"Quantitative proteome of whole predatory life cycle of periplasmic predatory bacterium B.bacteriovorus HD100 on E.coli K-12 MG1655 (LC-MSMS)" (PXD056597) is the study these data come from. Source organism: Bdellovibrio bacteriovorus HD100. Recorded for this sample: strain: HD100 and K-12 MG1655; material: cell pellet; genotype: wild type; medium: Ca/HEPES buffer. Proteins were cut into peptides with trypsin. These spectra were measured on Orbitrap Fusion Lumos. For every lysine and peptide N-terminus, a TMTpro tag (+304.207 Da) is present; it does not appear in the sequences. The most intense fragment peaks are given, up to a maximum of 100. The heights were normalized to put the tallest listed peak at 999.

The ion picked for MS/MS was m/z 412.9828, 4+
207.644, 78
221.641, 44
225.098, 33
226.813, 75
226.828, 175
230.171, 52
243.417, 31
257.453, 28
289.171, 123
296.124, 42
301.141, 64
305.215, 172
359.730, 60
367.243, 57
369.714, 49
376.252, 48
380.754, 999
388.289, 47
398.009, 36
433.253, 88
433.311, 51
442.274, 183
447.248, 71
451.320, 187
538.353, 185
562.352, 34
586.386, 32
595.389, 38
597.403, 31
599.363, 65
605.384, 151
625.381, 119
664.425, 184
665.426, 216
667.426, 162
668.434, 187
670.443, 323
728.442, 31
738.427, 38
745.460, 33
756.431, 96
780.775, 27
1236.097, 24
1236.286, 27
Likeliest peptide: HLNSHMSSK
Posterior probability: 99%
Elemental formula: C58[13C]14H119N17[15N]4O20S | Precursor error: +0.5 ppm | Bonds covered: 6 of 8 | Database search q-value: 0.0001 | Protein match: Large ribosomal subunit protein bL35 (rpmI, Q6MMK4)
Matched peaks: 221.64 b_1^2, 305.22 intact tag, 369.71 b_4-18^2, 433.31 y_1-18, 442.27 b_1, 447.25 b_5^2, 451.32 y_1, 538.35 y_2, 625.38 y_3, 738.43 b_4-18, 756.43 b_4